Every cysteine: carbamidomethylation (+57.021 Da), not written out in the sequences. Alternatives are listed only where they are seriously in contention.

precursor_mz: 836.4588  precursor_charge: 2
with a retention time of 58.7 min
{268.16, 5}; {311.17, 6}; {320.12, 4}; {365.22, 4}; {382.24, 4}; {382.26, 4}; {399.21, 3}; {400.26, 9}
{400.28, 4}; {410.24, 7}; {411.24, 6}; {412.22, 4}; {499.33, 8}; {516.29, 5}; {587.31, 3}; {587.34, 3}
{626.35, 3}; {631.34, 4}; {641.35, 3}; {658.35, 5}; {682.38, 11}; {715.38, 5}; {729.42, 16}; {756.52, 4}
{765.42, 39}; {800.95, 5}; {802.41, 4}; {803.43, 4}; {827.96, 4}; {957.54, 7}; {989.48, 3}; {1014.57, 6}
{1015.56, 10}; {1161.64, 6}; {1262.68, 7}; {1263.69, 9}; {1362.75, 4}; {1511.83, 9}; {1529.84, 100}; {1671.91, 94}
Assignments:
311.17,b4
320.12,int FGD
400.26,y3
410.24,b5
499.33,y4
516.29,int PAVTF
658.35,b7
715.38,b8
729.42,y6
765.42,y14^2
800.95,y15^2
827.96,p-17^2
957.54,y8
1014.57,y9
1161.64,y10
1262.68,y11
1263.69,y11 13C
1511.83,y14-18
1529.84,y14
1671.91,p
Peptide matches:
- AAPAVTFGDITEVPKR (prob. 99%)
Formula: C75H122N20O23; Calculated monoisotopic mass: 1670.8992 Da; Share of listed intensity explained: 79%; Cleavages seen: 10 of 15; Protein match: RagB/SusD domain protein (Fjoh_0404, A5FMX2); Residues: 437-452; Organism: Flavobacterium johnsoniae; Precursor neutral mass: 1670.903 Da; Peptide ends: one end was not made by the enzyme; Order taken from the database: P3-A4, D9-I10, T11-E12, P14-R16

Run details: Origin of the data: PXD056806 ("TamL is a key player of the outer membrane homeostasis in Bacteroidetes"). The origin of the sample is Flavobacterium johnsoniae. Conditions of this sample: medium: CYE medium. Protease: trypsin. Instrument = timsTOF Pro.